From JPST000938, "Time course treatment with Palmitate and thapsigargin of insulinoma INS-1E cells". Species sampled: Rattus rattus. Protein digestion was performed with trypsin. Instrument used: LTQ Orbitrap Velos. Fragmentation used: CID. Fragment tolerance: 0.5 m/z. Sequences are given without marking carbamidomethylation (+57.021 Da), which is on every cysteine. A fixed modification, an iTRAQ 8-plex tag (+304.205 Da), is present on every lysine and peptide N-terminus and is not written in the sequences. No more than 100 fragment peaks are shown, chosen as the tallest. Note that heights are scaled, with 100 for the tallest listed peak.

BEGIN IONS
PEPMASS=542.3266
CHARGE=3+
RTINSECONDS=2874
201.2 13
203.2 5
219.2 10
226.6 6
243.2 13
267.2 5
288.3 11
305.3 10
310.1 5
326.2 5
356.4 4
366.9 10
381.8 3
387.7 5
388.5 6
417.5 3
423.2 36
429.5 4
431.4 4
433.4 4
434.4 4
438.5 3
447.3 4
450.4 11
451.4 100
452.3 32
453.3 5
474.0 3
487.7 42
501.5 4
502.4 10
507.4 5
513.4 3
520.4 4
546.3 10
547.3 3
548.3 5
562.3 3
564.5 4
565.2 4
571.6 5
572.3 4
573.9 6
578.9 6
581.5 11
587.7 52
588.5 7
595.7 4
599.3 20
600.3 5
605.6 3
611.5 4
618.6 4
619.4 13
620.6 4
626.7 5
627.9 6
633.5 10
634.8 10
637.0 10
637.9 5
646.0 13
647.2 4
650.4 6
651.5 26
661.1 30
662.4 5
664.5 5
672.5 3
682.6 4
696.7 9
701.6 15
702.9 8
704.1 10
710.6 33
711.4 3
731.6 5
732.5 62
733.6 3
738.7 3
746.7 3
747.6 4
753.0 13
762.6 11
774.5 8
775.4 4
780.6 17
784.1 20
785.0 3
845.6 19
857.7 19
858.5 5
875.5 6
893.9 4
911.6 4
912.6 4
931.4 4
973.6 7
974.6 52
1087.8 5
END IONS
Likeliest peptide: ENALLELSK (99%)
Elemental formula: C58[13C]14H125N17[15N]2O22; Theoretical neutral mass: 1623.9657 Da; Matched intensity: 47%; Bond coverage: 7 of 8; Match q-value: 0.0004; Source protein: CCR4-NOT transcription complex subunit 9 (Cnot9, Q5PQL2)
Peak labels: 451.4: y1; 651.5: y3; 780.6: y4; 548.3: b2; 619.4: b3; 732.5: b4; 366.9: b4(2+); 845.6: b5; 423.2: b5(2+); 974.6: b6; 487.7: b6(2+); 1087.8: b7; 587.7: b8(2+); 433.4: y1-H2O; 633.5: y3-H2O; 762.6: y4-H2O; 452.3: y1 13C; 733.6: b4 13C